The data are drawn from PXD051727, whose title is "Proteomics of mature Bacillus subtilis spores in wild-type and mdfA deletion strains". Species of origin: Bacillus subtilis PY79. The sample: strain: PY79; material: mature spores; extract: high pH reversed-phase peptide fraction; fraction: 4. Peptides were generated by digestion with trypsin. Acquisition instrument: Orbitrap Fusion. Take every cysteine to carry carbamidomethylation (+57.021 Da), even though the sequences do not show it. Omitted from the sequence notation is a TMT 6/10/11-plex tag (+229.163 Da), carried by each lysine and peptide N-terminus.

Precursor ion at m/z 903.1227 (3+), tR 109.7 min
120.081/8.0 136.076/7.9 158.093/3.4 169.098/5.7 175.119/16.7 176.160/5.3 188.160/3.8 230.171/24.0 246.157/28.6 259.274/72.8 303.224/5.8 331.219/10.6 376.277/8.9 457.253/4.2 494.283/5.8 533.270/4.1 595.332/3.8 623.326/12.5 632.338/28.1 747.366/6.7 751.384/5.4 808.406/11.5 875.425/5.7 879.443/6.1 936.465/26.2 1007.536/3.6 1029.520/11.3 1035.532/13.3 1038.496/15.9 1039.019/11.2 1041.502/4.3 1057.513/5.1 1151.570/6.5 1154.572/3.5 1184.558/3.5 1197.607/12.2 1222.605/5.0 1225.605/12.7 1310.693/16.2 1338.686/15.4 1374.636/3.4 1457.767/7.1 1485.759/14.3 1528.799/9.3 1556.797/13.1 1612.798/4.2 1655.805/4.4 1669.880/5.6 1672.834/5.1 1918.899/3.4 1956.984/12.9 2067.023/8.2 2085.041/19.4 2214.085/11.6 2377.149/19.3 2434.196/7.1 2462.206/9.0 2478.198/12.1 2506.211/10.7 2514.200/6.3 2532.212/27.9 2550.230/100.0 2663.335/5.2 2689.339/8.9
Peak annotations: nothing assigned
Hits: none found
Precursor neutral mass: 2706.346 Da